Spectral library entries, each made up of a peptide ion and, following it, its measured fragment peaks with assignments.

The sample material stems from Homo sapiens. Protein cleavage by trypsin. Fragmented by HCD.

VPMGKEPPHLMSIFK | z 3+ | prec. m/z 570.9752
	mz 120.08; intensity 84; annotation imm F
	mz 129.10; intensity 100; annotation y1-H2O
	mz 130.09; intensity 41; annotation y1-NH3
	mz 136.08; intensity 29
	mz 143.12; intensity 7
	mz 147.11; intensity 56; annotation y1
	mz 153.10; intensity 50
	mz 157.10; intensity 14
	mz 169.13; intensity 27; annotation a2
	mz 171.11; intensity 9
	mz 173.13; intensity 16
	mz 175.12; intensity 8
	mz 181.10; intensity 6
	mz 183.15; intensity 8
	mz 186.12; intensity 33
	mz 189.12; intensity 16
	mz 197.13; intensity 24; annotation b2
	mz 201.11; intensity 49
	mz 201.12; intensity 7
	mz 205.10; intensity 20
	mz 217.14; intensity 7
	mz 229.10; intensity 22
	mz 233.09; intensity 7
	mz 251.07; intensity 7
	mz 276.17; intensity 7; annotation y2-H2O
	mz 284.20; intensity 15
	mz 294.18; intensity 44; annotation y2
	mz 297.16; intensity 17; annotation internal GKE-H2O
	mz 315.17; intensity 17; annotation internal GKE
	mz 414.22; intensity 6
	mz 414.27; intensity 24
	mz 414.73; intensity 7
	mz 438.24; intensity 8; annotation y7 2+
	mz 446.21; intensity 38; annotation internal MGKE
	mz 525.25; intensity 9
	mz 535.30; intensity 26; annotation y9 2+
	mz 537.95; intensity 24; annotation y14 3+
	mz 543.26; intensity 18; annotation internal PMGKE
	mz 590.82; intensity 16; annotation y10-H2O 2+
	mz 616.38; intensity 8
	mz 625.34; intensity 18; annotation y5
	mz 646.32; intensity 8
	mz 660.33; intensity 16
	mz 692.38; intensity 31; annotation y12 2+
	mz 698.42; intensity 8
	mz 738.42; intensity 29; annotation y6
	mz 745.45; intensity 8
	mz 758.40; intensity 18
	mz 769.45; intensity 17
	mz 806.44; intensity 6
	mz 828.45; intensity 51
	mz 840.49; intensity 27
	mz 844.50; intensity 9
	mz 875.48; intensity 9; annotation y7
	mz 893.36; intensity 9
	mz 911.57; intensity 6
	mz 935.50; intensity 7
	mz 956.43; intensity 7
	mz 972.54; intensity 20; annotation y8
	mz 973.52; intensity 7
	mz 1048.60; intensity 6
	mz 1069.58; intensity 68; annotation y9
	mz 1198.65; intensity 6
	mz 1199.64; intensity 7
Confidence: 0.99

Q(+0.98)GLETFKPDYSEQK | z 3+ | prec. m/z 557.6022
	mz 120.08; intensity 12; annotation imm F
	mz 129.10; intensity 60; annotation y1-H2O
	mz 130.05; intensity 11
	mz 130.09; intensity 7; annotation y1-NH3
	mz 136.08; intensity 7; annotation imm Y
	mz 143.08; intensity 43
	mz 143.12; intensity 49; annotation internal GL-CO
	mz 147.11; intensity 11; annotation y1
	mz 169.06; intensity 3; annotation b2-H2O
	mz 171.11; intensity 21; annotation internal GL
	mz 187.07; intensity 19; annotation b2
	mz 191.08; intensity 32
	mz 213.09; intensity 8; annotation internal PD
	mz 219.08; intensity 10
	mz 221.13; intensity 6
	mz 243.13; intensity 3; annotation internal LE
	mz 246.18; intensity 3
	mz 255.13; intensity 3
	mz 257.16; intensity 7; annotation y2-H2O
	mz 258.14; intensity 9; annotation y2-NH3
	mz 272.16; intensity 7; annotation a3
	mz 275.17; intensity 9; annotation y2
	mz 276.17; intensity 14; annotation internal FK
	mz 402.27; intensity 3
	mz 433.70; intensity 13; annotation y7 2+
	mz 491.25; intensity 9; annotation y4
	mz 497.75; intensity 14; annotation y8 2+
	mz 506.26; intensity 3; annotation internal ETFK
	mz 539.52; intensity 3
	mz 541.23; intensity 3
	mz 547.03; intensity 6
	mz 547.28; intensity 3
	mz 549.34; intensity 10
	mz 550.17; intensity 3
	mz 551.93; intensity 6; annotation p-NH3 3+
	mz 552.27; intensity 3
	mz 571.28; intensity 5; annotation y9 2+
	mz 592.23; intensity 3; annotation internal PDYSE
	mz 594.30; intensity 3
	mz 604.29; intensity 5
	mz 618.31; intensity 3
	mz 621.80; intensity 22; annotation y10 2+
	mz 649.24; intensity 3
	mz 654.31; intensity 20; annotation y5
	mz 664.37; intensity 7
	mz 665.37; intensity 3
	mz 668.32; intensity 6
	mz 668.81; intensity 8
	mz 672.41; intensity 6
	mz 677.32; intensity 24; annotation b6
	mz 686.32; intensity 48; annotation y11 2+
	mz 700.33; intensity 6
	mz 720.31; intensity 8
	mz 742.87; intensity 6; annotation y12 2+
	mz 743.45; intensity 15
	mz 769.34; intensity 11; annotation y6
	mz 771.38; intensity 8; annotation y13 2+
	mz 779.39; intensity 11
	mz 842.51; intensity 3
	mz 848.38; intensity 8; annotation y7-H2O
	mz 849.37; intensity 9; annotation y7-NH3
	mz 866.39; intensity 100; annotation y7
	mz 894.42; intensity 54
	mz 994.49; intensity 9; annotation y8
Confidence: 0.99